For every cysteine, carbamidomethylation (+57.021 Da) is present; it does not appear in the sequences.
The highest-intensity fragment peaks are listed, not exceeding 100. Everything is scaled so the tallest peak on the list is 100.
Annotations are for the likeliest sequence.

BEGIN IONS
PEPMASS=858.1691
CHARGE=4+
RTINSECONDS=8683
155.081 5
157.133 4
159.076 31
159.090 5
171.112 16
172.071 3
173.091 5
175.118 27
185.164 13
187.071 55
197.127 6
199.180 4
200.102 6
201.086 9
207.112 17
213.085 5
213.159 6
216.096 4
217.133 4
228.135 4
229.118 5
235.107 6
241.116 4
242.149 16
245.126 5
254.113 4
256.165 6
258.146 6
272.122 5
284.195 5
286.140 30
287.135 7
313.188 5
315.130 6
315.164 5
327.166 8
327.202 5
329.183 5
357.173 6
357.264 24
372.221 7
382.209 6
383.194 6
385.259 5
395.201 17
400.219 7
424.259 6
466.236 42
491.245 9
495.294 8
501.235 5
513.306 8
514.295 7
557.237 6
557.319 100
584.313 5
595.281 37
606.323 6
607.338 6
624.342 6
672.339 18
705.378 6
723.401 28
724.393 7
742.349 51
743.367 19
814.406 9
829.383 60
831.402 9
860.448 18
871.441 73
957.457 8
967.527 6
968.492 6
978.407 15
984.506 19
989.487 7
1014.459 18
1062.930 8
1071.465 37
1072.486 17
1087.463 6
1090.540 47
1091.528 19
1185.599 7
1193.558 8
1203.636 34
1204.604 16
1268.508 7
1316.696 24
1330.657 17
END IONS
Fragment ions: y1 175.118, y4 557.319, y5 672.339, y8 871.441, b2 171.112, b4 327.202, b5 424.259, b8 723.401, b10 967.527, int(GAA) 200.102, int(AVG) 228.135, int(ALG) 242.149, int(AEA-H2O) 254.113, int(ALA) 256.165, int(AEA) 272.122, int(QAL) 313.188, int(GAAD) 315.130, int(GPDL) 383.194, immonium W 159.090
Best match: VAVGPDLAPFYSDDDSAAQALAEAALGAADPVWR, probability 90%
PTMs: none
Share of listed intensity explained: 26%
Backbone bonds with an ion: 9 of 33
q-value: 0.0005
Stretches of unproven order: V1-A2, V3-G4, D6-A8, P9-F10, Y11-L26, G27-A29, P31-W33

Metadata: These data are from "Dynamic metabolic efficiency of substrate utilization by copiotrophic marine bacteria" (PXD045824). The study covers Alteromonas macleodii and Ruegeria pomeroyi DSS-3. Experimental condition: strain: DSS-3; material: cells; medium: acetate. Digest: trypsin. Spectra from Orbitrap Fusion.